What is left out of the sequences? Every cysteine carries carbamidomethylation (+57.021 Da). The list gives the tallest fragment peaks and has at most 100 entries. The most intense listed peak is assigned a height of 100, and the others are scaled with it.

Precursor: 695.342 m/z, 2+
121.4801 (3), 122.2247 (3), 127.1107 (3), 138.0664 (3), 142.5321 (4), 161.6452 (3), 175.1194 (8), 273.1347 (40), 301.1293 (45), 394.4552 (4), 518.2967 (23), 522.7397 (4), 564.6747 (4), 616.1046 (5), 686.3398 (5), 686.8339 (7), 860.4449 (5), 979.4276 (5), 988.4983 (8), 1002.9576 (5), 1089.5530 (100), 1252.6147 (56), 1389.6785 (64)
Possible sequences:
1. HYTQNIDTLER - very high
Modified residues: none; Elemental formula: C59H92N18O21; Theoretical neutral mass: 1388.6684 Da; Explained intensity: 89%; Backbone bonds with an ion: 6 of 10
Peak identities:
y1+ 175.12
a2+ 273.13
b2+ 301.13
y4+ 518.30
parent-H2O++ 686.34
parent-NH3++ 686.83
y7+ 860.44
y8+ 988.50
y9+ 1089.55
y10+ 1252.61
parent+ 1389.68

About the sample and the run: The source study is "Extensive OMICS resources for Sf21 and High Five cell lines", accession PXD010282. Species listed for the study: Spodoptera frugiperda and Trichoplusia ni. Sample details: strain: High Five; material: cells; extract: tryptic peptides, high pH reversed-phase prefractionated; method: MaxQuant Andromeda peak list, HCD FTMS. Digestion protease: trypsin. Charge deconvolution was applied to those fragments whose charge was readable.